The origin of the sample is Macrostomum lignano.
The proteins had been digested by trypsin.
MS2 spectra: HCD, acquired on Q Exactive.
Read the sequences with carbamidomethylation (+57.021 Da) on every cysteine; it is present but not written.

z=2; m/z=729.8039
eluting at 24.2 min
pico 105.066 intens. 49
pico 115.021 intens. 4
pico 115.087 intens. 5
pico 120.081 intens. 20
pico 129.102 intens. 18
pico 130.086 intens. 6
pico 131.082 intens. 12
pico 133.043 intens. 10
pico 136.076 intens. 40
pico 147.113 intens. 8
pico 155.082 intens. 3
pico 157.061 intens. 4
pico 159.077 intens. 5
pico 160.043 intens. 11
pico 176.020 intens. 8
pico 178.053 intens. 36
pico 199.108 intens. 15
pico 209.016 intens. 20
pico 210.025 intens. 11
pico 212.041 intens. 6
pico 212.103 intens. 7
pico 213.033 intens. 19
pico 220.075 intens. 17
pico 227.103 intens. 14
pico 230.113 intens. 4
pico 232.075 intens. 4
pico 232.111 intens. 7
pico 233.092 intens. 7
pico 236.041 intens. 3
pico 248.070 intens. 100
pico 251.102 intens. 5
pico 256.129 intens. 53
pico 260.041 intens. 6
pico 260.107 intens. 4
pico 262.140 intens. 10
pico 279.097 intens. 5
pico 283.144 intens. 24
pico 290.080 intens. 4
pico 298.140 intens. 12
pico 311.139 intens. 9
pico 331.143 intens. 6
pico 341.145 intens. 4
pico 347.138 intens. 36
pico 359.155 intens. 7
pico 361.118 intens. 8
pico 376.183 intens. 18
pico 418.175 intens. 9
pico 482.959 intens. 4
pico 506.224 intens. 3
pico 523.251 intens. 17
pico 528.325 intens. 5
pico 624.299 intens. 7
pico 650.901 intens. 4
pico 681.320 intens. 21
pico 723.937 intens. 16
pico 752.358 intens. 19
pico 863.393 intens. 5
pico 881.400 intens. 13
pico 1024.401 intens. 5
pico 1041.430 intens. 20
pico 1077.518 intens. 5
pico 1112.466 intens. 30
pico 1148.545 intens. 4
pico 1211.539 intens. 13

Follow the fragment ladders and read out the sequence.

The uncharged mass of the precursor at m/z 729.8039 (2+) is 1457.593 Da.

y-ion ladder, read starting at the C-terminus, from H2O plus a proton (19.018):
y1 147.113: +128.095 = K
y2 262.140: +115.027 = D
y3 376.183: +114.043 = N
y4 523.251: +147.068 = F
y5 624.299: +101.048 = T
y6 681.320: +57.021 = G
y7 752.358: +71.038 = A
y8 881.400: +129.042 = E
y9 1041.430: +160.030 = C(+57.02)
y10 1112.466: +71.036 = A
y11 1211.539: +99.073 = V
How far from the last y ion to MH+? 247.06 = a gap consistent with C(+57.02) + S

Reading the b ions from the N-terminus, with a proton (1.007) as the start:
b2 248.070: +247.063 = a gap consistent with C(+57.02) + S
b3 347.138: +99.068 = V
b4 418.175: +71.037 = A

That gives <gap 247.063>VACEAGTFNDK; these steps do not settle the rest.

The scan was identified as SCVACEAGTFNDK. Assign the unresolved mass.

247.063 Da is SC(cam), whose residues add up to 247.063.
Peptide mass: 1457.592 Da (calculated).

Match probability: 0.99
Explained peaks: immonium F = 120.081, y1-H2O = 129.102, y1-NH3 = 130.086, int. GT-CO = 131.082, immonium C(cam) = 133.043, y1 = 147.113, int. GT = 159.077, int. AGT-H2O = 212.103, a2 = 220.075, int. AGT = 230.113, int. AC = 232.075, int. CV-CO = 232.111, b2 = 248.070, int. CV = 260.107, y2 = 262.140, int. CE = 290.080, int. CVA = 331.143, b3 = 347.138, y3-NH3 = 359.155, int. ACE = 361.118, y3 = 376.183, b4 = 418.175, y4-NH3 = 506.224, y4 = 523.251, y5 = 624.299, y6 = 681.320, y7 = 752.358, y8-H2O = 863.393, y8 = 881.400, y9-NH3 = 1024.401, y9 = 1041.430, y10 = 1112.466, y11 = 1211.539